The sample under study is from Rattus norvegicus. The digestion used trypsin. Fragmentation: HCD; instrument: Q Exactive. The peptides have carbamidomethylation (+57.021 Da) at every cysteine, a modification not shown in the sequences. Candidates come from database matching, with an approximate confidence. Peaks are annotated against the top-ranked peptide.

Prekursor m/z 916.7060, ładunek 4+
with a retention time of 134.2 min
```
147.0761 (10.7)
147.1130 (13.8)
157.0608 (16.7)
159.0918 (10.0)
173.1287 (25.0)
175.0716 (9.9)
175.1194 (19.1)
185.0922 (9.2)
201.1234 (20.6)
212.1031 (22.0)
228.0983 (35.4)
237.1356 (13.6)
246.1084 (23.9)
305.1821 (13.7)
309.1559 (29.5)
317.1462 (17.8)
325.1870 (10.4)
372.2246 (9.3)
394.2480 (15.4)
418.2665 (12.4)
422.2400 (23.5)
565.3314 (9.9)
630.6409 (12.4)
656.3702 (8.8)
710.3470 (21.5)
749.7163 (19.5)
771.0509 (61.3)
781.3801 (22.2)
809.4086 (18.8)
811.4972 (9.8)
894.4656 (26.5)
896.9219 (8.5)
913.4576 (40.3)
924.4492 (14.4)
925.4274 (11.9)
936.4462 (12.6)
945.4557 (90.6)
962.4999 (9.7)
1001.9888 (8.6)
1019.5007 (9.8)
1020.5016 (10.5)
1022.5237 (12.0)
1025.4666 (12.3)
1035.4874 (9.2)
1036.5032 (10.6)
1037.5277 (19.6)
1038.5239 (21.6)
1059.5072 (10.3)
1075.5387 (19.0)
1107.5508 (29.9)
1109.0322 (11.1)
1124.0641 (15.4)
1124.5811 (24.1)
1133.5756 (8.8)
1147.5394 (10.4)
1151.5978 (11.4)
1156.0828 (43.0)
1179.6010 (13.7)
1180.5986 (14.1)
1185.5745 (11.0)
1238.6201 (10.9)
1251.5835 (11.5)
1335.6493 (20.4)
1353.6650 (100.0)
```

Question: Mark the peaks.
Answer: {"147.1130": "y1", "305.1821": "y3", "418.2665": "y4", "565.3314": "y5", "962.4999": "y8", "1251.5835": "y10", "896.9219": "y15++", "945.4557": "y16++", "630.6409": "y16+++", "1001.9888": "y17++", "1107.5508": "y19++", "1156.0828": "y20++", "771.0509": "y20+++", "175.0716": "b2", "246.1084": "b3", "317.1462": "b4", "781.3801": "b8", "894.4656": "b9", "1038.5239": "b11", "1151.5978": "b12", "1238.6201": "b13", "1353.6650": "b14", "1133.5756": "b23++", "201.1234": "y4-NH3++", "913.4576": "y16-CH4SO++", "936.4462": "y16-H2O++", "157.0608": "b2-H2O", "228.0983": "b3-H2O", "1020.5016": "b11-H2O", "1335.6493": "b14-H2O", "1124.5811": "b23-H2O++", "147.0761": "a2", "212.1031": "int PN", "237.1356": "int VH", "309.1559": "int PPN", "325.1870": "int PNI", "422.2400": "int PPNI"}

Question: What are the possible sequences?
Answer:
1) SSAALDVHIGSLSDPPNIPGLSHFCEHM[+15.9949]LFLGTK, confident, 99%

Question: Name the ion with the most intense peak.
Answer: Assignment for m/z 1353.6650: b14, i.e. the first 14 residues (SSAALDVHIGSLSD), charge 1+.